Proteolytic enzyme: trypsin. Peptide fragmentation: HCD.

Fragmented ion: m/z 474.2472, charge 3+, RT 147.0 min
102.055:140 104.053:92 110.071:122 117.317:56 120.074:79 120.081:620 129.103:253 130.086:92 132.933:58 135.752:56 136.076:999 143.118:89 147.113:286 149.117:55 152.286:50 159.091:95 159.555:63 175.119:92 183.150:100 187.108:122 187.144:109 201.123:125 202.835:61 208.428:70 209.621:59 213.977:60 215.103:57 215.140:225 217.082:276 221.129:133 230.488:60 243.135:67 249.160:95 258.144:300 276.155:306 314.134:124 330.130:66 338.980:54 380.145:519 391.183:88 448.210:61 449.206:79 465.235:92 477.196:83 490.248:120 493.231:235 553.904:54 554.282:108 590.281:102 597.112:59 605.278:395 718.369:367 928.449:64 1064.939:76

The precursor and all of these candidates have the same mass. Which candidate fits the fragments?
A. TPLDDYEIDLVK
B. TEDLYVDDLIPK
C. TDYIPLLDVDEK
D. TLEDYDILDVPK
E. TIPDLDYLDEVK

C, namely TDYIPLLDVDEK. How many b and y ions match? 1 for A, 1 for B, 10 for C, 2 for D and 3 for E.

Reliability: 99%
What each peak is: 102.055 imm(E), 129.103 y1-H2O, 130.086 y1-NH3, 136.076 imm(Y), 147.113 y1, 187.108 int(DV-CO), 215.103 int(DV), 217.082 b2, 258.144 y2-H2O, 276.155 y2, 330.130 int(DVD), 380.145 b3, 391.183 y3, 465.235 a4, 490.248 y4, 493.231 b4, 590.281 b5, 605.278 y5, 718.369 y6